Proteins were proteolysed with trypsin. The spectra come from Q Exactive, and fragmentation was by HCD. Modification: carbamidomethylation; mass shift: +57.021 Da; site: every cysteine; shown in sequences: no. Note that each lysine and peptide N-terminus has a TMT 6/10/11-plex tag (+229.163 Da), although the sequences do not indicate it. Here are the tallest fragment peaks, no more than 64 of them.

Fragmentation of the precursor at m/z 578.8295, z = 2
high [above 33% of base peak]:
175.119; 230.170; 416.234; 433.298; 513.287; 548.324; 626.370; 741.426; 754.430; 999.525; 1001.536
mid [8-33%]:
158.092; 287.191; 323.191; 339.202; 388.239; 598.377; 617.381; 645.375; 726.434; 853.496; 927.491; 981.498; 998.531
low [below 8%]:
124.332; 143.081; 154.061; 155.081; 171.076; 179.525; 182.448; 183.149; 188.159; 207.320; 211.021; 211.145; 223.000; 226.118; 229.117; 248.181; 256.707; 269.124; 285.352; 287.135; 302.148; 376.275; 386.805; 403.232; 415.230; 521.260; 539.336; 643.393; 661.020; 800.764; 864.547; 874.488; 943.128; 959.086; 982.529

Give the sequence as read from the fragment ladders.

Given a precursor m/z of 578.8295 and a charge of 2+, the neutral mass equals 1155.644 Da.

y ladder from the C-terminus, baseline water + proton = 19.018:
y1 175.119: +156.101 = R
y3 403.232: +228.113 = possibly D + L/I, or E + V, or M + P (order not shown)
y(n) 741.426: +338.194 = a gap that this step does not resolve
From the last y ion to the intact peptide (MH+): 415.23 = possibly W, or A + D, or E + G, after taking off the terminal +229.16 (order not shown)

From the N-terminus, the b series, with one proton (1.007) as its origin:
b1 287.191: +286.184 = G with the terminal +229.16
b2 416.234: +129.043 = E
b3 513.287: +97.053 = P
b4 626.370: +113.083 = L/I
b5 754.430: +128.060 = Q
b6 853.496: +99.066 = V
The whole peptide (MH+ - H2O) lies 285.15 above the last b ion, matching possibly E + R, or V + W (order not shown)

Joining the ladders at b 853.496 and y 175.119: 129.04 = E

Spectrum assigned to GEPLQVER (calc. 1155.645 Da). The mass differences alone cannot distinguish L from I.

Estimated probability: 99%
Assignments:
- 175.119: y1
- 403.232: y3
- 741.426: y6
- 287.191: b1
- 416.234: b2
- 513.287: b3
- 626.370: b4
- 754.430: b5
- 853.496: b6
- 158.092: y1-NH3
- 287.135: y2-NH3
- 388.239: a2
- 598.377: a4
- 726.434: a5
- 183.149: internal PL-CO
- 211.145: internal PL
- 229.117: internal VE
- 339.202: internal PLQ
- 230.170: intact tag